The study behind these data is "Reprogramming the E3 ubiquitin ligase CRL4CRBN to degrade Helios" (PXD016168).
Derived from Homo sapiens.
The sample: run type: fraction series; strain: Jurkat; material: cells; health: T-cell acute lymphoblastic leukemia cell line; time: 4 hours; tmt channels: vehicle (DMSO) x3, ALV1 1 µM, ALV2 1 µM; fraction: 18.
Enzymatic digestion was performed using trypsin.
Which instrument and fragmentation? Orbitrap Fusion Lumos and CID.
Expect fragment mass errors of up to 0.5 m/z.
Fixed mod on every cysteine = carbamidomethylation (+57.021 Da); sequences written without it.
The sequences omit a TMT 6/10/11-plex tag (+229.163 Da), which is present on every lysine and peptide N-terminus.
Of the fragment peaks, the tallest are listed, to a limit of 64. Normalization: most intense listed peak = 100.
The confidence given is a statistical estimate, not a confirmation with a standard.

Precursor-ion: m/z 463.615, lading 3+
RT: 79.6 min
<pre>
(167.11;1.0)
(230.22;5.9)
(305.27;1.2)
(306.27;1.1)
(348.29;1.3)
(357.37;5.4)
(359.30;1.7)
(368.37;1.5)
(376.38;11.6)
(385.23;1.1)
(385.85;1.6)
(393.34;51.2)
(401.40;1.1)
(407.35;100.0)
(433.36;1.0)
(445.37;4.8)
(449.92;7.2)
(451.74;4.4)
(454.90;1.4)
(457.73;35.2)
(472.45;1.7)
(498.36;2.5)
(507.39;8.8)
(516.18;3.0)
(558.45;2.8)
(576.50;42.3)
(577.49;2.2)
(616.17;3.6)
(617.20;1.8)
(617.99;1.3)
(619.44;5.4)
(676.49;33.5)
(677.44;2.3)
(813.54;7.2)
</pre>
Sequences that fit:
1) ELFGHLSK, almost certain
Intensity explained: 75% | Backbone bonds with an ion: 5 of 7 | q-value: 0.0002 | Protein match: Inhibitor of nuclear factor kappa-B kinase subunit alpha (CHUK, O15111) | Position in protein: 603-610 | Taxon: Homo sapiens | Precursor neutral mass: 1387.823 Da | Residues whose order the peaks leave open: L2-F3, L6-S7
Peak identities:
376.38  y1
576.50  y3
357.37  y4^2
516.18  y7^2
619.44  b3
676.49  b4
813.54  b5
407.35  b5^2
507.39  b7^2
445.37  y2-H2O
558.45  y3-H2O
498.36  b7-H2O^2
457.73  p-H2O^3
577.49  y3 13C
677.44  b4 13C